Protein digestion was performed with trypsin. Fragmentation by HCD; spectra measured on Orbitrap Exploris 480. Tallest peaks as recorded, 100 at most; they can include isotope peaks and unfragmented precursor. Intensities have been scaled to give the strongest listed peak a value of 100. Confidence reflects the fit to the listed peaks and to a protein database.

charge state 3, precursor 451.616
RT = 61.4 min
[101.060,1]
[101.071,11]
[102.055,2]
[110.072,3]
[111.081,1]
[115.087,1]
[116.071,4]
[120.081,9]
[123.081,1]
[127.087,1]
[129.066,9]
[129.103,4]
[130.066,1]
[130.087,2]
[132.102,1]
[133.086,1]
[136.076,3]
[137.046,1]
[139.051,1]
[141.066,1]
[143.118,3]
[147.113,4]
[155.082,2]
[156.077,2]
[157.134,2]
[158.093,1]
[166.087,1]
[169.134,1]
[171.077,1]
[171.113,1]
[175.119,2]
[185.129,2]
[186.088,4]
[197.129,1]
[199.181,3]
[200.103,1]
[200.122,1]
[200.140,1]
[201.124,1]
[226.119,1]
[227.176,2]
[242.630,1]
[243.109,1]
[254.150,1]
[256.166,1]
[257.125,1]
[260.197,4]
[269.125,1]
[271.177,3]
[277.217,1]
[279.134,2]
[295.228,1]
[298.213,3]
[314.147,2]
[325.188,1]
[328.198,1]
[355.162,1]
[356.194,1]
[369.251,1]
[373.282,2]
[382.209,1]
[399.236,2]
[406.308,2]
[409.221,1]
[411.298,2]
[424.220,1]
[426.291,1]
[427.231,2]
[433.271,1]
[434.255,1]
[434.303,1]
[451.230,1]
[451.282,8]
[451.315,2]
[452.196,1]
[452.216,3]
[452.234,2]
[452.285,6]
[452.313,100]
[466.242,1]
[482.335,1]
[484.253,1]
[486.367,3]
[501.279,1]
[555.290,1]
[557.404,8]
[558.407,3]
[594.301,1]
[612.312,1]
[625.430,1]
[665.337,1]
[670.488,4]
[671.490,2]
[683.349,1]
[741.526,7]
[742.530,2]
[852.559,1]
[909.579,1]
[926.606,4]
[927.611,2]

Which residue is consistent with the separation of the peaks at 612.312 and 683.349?
The spacing comes out at 71.037. That corresponds to alanine (A), residue mass 71.037.

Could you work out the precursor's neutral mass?
1351.826 Da = 3 × (m/z − 1.00728).

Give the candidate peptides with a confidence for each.
GAAGGIGQALALLLK
Confidence: firm

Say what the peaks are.
101.07  a2+
129.07  b2+
129.10  y1-H2O+
130.09  y1-NH3+
143.12  internal-GI-CO
147.11  y1+
157.13  internal-AL-CO
158.09  internal-GQ-CO
171.11  internal-GI
185.13  internal-AL
186.09  internal-GQ
199.18  internal-LL-CO
200.10  b3+
227.18  internal-LL
256.17  internal-ALA
257.13  b4+
260.20  y2+
298.21  internal-LAL
314.15  b5+
356.19  internal-GIGQ
369.25  internal-ALAL
373.28  y3+
399.24  a6+
409.22  b6-H2O+
411.30  internal-LALL
427.23  b6+
466.24  b7-H2O+
484.25  b7+
486.37  y4+
557.40  y5+
558.41  y5+ isotope
594.30  b8-H2O+
612.31  b8+
665.34  b9-H2O+
670.49  y6+
671.49  y6+ isotope
683.35  b9+
741.53  y7+
742.53  y7+ isotope
852.56  y8-NH3+
909.58  y9-NH3+
926.61  y9+
927.61  y9+ isotope

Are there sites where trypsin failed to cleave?
It has none.